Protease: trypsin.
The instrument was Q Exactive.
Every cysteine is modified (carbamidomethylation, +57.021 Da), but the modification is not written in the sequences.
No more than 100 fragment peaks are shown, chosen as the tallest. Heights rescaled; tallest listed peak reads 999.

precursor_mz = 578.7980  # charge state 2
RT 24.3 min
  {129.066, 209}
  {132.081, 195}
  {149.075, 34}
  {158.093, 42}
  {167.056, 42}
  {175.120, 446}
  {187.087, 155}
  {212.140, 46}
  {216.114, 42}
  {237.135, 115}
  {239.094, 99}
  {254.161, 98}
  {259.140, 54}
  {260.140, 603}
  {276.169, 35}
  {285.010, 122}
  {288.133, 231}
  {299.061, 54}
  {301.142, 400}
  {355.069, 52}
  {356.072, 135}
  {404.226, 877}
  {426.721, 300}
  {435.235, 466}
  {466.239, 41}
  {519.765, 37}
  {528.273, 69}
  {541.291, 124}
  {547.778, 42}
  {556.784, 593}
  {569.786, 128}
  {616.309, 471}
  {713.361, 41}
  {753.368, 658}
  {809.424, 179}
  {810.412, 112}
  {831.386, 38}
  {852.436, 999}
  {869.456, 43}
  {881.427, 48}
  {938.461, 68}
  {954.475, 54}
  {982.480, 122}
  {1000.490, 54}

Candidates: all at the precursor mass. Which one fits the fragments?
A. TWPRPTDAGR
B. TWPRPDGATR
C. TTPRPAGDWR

(B)
How many b and y ions does each candidate match? 8 for A, 12 for B and 4 for C.

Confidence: 99%
Labelled peaks: int. GA 129.066, y1-NH3 158.093, y1 175.120, int. PR 254.161, y2-NH3 259.140, a2 260.140, y2 276.169, b2 288.133, y4 404.226, y8-NH3++ 426.721, y8++ 435.235, int. PRPD 466.239, y9-NH3++ 519.765, y9++ 528.273, b4 541.291, precursor-H2O++ 569.786, y6 616.309, b6 753.368, y8-NH3 852.436, y8 869.456, b8 881.427, a9 954.475, b9 982.480